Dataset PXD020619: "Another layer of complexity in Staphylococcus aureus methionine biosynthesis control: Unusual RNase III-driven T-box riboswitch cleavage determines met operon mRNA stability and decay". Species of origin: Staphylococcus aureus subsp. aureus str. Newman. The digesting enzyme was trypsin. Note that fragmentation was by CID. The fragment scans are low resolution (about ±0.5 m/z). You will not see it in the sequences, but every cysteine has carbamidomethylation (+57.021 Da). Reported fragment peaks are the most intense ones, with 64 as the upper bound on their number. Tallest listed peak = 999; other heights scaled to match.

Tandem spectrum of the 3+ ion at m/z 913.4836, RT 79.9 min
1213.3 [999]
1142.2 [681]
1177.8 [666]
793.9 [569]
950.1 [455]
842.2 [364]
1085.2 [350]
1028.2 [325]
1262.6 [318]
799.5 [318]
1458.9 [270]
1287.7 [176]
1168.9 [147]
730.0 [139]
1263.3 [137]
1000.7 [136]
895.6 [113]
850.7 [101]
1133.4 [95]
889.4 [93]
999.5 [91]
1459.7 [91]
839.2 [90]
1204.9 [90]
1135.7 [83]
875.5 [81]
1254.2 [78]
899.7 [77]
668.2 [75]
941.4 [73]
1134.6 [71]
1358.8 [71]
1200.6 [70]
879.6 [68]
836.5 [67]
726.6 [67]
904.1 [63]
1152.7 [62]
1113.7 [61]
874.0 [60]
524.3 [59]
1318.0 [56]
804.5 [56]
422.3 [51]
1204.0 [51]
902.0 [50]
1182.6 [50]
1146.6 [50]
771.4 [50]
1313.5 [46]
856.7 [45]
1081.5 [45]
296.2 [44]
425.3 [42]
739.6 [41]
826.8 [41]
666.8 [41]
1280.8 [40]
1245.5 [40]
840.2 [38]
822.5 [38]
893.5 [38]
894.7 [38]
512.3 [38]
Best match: LTVAANNGVAQIKPTNSGLYTTVYDK, 99%
Mods: none
Calculated monoisotopic mass: 2737.4287 Da
Precursor error: +0.1 ppm
Bond coverage: 16 of 25
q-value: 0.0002
Peak labels:
1213.3 [999] y23++
1142.2 [681] y21++
1177.8 [666] y22++
793.9 [569] y14++
950.1 [455] y17++
842.2 [364] y24+++
1085.2 [350] y20++
1028.2 [325] y19++
1262.6 [318] y24++
799.5 [318] unknown
1458.9 [270] y13+
1287.7 [176] b25-H2O++
1168.9 [147] y22-H2O++ or y22-NH3++
730.0 [139] y13++
1263.3 [137] unknown
1000.7 [136] unknown
895.6 [113] unknown
850.7 [101] y15++
1133.4 [95] y21-H2O++ or y21-NH3++
889.4 [93] y7+
999.5 [91] y18++
1459.7 [91] y13+ 13C
839.2 [90] unknown
1204.9 [90] unknown
1135.7 [83] b12-NH3+
875.5 [81] unknown
1254.2 [78] unknown
899.7 [77] unknown
668.2 [75] unknown
941.4 [73] unknown
1134.6 [71] unknown
1358.8 [71] unknown
1200.6 [70] unknown
879.6 [68] unknown
836.5 [67] unknown
726.6 [67] unknown
904.1 [63] unknown
1152.7 [62] b12+
1113.7 [61] unknown
874.0 [60] unknown
524.3 [59] y4+
1318.0 [56] unknown
804.5 [56] unknown
422.3 [51] unknown
1204.0 [51] unknown
902.0 [50] unknown
1182.6 [50] unknown
1146.6 [50] y10+
771.4 [50] unknown
1313.5 [46] y25++
856.7 [45] unknown
1081.5 [45] unknown
296.2 [44] b3-H2O+
425.3 [42] y3+
739.6 [41] unknown
826.8 [41] unknown
666.8 [41] unknown
1280.8 [40] b13+
1245.5 [40] unknown
840.2 [38] unknown
822.5 [38] b9-H2O+
893.5 [38] b10-H2O+
894.7 [38] unknown
512.3 [38] unknown